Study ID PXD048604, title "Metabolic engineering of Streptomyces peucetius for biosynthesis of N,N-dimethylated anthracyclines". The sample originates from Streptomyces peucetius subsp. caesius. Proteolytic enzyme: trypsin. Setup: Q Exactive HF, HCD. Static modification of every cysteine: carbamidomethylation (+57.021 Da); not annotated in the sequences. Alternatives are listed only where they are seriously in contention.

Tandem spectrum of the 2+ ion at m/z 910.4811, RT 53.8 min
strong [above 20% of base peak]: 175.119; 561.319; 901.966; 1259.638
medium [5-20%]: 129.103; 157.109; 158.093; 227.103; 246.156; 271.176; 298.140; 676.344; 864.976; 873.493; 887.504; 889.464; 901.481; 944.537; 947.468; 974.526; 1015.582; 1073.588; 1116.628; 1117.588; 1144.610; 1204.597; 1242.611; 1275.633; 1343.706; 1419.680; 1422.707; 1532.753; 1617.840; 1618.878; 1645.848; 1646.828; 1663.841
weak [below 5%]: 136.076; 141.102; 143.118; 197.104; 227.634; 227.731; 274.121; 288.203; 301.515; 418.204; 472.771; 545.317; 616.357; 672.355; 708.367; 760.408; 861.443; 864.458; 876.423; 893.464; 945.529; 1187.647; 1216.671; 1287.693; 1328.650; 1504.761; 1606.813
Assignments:
175.119	y1
288.203	y2
561.319	y4
676.344	y5
876.423	y7
947.468	y8
1204.597	y11
1275.633	y12
1422.707	y13
1606.813	y15
1663.841	y16
545.317	b5
616.357	b6
760.408	b8
873.493	b9
944.537	b10
472.771	b10(2+)
1015.582	b11
1144.610	b12
1259.638	b13
1419.680	b14
1532.753	b15
1645.848	b16
157.109	y1-H2O
158.093	y1-NH3
271.176	y2-NH3
1646.828	y16-NH3
197.104	b2-NH3
1242.611	b13-NH3
1504.761	a15
1617.840	a16
901.481	parent-H2O(2+)
901.966	parent-NH3(2+)
274.121	int CL
Best candidate: RGLAFASGLAAEDCLLR (0.99)
PTMs: only the fixed ones; Chemical formula: C78H130N24O24S; Calculated monoisotopic mass: 1818.9411 Da; Mass error: +3.6 ppm; Backbone bonds with an ion: 14 of 16; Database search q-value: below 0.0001; Organism: Streptomyces peucetius; Observed mass: 1818.948 Da; Stretches of unproven order: L3-A4, S7-G8